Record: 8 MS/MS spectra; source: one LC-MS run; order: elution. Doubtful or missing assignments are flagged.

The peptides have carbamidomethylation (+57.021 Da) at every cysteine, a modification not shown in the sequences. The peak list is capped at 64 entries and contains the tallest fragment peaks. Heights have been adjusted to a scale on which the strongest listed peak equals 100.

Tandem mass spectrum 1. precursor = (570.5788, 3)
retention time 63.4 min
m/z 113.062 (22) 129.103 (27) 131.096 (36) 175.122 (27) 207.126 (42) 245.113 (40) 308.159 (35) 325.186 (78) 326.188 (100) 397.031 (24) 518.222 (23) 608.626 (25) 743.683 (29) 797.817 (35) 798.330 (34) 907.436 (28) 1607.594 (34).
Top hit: not identified

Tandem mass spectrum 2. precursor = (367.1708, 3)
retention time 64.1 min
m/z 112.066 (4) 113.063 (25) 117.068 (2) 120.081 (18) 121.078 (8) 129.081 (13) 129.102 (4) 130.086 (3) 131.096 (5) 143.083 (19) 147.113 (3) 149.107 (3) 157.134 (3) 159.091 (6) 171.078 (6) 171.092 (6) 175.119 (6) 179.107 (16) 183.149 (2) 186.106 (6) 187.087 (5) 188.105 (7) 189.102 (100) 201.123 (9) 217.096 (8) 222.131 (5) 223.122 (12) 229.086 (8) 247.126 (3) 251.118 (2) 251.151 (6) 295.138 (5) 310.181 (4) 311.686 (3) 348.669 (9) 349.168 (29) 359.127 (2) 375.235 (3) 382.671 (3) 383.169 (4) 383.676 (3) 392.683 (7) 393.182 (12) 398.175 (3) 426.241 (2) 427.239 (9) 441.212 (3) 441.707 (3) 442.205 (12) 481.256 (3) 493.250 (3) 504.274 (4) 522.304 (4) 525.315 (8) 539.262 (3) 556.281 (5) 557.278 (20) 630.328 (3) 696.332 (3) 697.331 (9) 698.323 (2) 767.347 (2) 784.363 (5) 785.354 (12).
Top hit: unknown

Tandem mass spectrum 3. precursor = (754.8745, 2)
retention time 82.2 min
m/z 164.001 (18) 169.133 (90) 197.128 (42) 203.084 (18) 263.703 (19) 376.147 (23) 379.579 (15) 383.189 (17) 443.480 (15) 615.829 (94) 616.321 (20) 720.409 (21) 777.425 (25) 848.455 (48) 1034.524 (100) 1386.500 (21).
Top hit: YDPVGEAGPPEHIK, probability 0.90
Modified residues: none | Precursor mass error: +2.5 ppm
Interpreted peaks:
y6+ 720.41
y7+ 777.43
y8+ 848.46
y10+ 1034.52
y12++ 615.83
b3+ 376.15
internal PV-CO 169.13
internal PV 197.13

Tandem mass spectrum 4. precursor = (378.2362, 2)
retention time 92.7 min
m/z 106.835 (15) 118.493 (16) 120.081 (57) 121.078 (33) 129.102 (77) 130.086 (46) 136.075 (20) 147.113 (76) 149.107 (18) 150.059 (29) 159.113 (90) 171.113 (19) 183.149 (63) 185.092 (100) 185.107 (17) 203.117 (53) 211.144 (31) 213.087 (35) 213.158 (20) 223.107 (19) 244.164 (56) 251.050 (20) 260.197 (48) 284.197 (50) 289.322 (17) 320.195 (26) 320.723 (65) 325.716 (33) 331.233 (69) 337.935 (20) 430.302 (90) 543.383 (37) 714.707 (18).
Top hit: DPIVALK, probability 0.98
Modified residues: none | Precursor mass error: -1.4 ppm
Interpreted peaks:
y1+ 147.11
y2+ 260.20
y3+ 331.23
y4+ 430.30
y5+ 543.38
y6++ 320.72
b2+ 213.09
y1-H2O+ 129.10
y1-NH3+ 130.09
a2+ 185.09
internal VA 171.11
internal PI-CO 183.15
internal PI 211.14
internal IV 213.16
internal IVA 284.20

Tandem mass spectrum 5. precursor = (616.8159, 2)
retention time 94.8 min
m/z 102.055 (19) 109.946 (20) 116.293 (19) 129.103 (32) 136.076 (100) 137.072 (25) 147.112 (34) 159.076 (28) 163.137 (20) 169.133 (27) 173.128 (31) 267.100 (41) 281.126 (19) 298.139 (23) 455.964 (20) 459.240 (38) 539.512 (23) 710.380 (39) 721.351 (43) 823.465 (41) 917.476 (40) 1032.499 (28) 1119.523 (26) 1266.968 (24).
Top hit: ISDPVMETVNK, probability 0.95
Modified residues: none | Precursor mass error: +4.4 ppm
Interpreted peaks:
y1+ 147.11
y6+ 721.35
y8+ 917.48
y8++ 459.24
y9+ 1032.50
y10+ 1119.52
y1-H2O+ 129.10
b3-H2O+ 298.14
a2+ 173.13
immonium E 102.06

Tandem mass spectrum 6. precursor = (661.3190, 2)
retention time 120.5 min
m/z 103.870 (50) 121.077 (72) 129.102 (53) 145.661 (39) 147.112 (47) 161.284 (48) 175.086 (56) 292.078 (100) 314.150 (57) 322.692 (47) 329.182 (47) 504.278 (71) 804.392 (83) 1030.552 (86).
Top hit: MCILGENPPYK, probability 0.90
Modified residues: only the fixed ones | Precursor mass error: +2.1 ppm
Interpreted peaks:
y1+ 147.11
y4+ 504.28
y7+ 804.39
y9+ 1030.55
b2+ 292.08
y1-H2O+ 129.10

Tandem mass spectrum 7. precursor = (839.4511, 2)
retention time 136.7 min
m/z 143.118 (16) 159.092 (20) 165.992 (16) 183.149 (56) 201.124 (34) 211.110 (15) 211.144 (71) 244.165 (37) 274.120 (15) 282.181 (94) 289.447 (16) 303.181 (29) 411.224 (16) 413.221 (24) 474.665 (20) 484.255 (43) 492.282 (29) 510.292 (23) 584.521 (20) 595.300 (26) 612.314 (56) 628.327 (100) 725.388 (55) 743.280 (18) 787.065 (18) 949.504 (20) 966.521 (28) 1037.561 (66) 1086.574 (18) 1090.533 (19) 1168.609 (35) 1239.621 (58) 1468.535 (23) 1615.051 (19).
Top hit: EVPLAMAQPIPEGTPK, probability 0.90
Modified residues: none | Precursor mass error: +4.1 ppm
Interpreted peaks:
y2+ 244.17
y6+ 628.33
y9+ 966.52
y10+ 1037.56
y11+ 1168.61
y14++ 725.39
b5+ 510.29
y8-NH3++ 411.22
y9-NH3+ 949.50
b2-H2O+ 211.11
b5-H2O+ 492.28
a2+ 201.12
internal PL-CO 183.15
internal PL 211.14
internal AMA 274.12
internal PLA 282.18
internal PLAM 413.22
internal PLAMA 484.26
internal PLAMAQ 612.31

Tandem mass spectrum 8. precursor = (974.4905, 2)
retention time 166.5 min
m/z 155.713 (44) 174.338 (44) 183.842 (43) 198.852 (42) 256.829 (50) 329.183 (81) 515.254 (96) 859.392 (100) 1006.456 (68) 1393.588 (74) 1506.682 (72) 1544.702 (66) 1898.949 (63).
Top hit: LTNLLQQMFSEQPENR, probability 0.90
Modified residues: none | Precursor mass error: +7.4 ppm
Interpreted peaks:
y4+ 515.25
y7+ 859.39
y8+ 1006.46
y12+ 1506.68
b3+ 329.18

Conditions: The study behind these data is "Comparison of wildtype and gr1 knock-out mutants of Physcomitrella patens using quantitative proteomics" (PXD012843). Sample: Physcomitrium patens. Conditions of this sample: material: protonema; treatment: high light; time: 1 h; mixed genotypes: wild type background (plastid roGFP2 sensor line) and gr1 knockout. Digestion of the proteins employed trypsin. These are HCD spectra acquired on Q Exactive.